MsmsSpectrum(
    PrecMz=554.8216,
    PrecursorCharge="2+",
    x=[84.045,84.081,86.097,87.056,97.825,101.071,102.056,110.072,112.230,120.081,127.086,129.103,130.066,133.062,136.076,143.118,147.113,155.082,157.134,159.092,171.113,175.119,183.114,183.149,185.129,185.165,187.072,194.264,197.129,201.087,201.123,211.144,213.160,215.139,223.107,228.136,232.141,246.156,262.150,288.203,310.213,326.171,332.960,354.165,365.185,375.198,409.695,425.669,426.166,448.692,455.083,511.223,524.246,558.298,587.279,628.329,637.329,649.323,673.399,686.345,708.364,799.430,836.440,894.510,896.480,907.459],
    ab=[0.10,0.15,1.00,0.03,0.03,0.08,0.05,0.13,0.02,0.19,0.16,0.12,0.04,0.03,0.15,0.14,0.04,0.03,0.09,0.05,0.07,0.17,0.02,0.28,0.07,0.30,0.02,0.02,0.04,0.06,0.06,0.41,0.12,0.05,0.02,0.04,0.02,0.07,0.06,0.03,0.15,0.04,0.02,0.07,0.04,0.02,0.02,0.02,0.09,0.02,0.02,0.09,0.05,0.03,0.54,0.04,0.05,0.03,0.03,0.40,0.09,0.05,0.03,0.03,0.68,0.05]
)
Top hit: IVPIVPDEAR - very high, 99%
Modified residues: none; Molecular formula: C50H85N13O15; Theoretical neutral mass: 1107.6288 Da; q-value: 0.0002; Neutral mass: 1107.629 Da
Labelled peaks:
mz,ion
84.045,immonium E-H2O
86.097,immonium L/I
102.056,immonium E
175.119,y1
183.149,PI-CO internal
185.165,a2
197.129,VP internal
201.087,EA internal
211.144,PI internal
213.160,b2
246.156,y2
310.213,b3
375.198,y3
587.279,y5
686.345,y6
799.430,y7
896.480,y8

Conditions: Organism: Pseudomonas aeruginosa BWHPSA046. Conditions of this sample: strain: PAO1; material: total cell lysate; extract: streptavidin enrichment of desthiobiotin-clicked proteins. Digestion of the proteins employed trypsin. Note that the instrument was Q Exactive Plus. Fragments with a clear isotope pattern were recalculated as singly charged ions.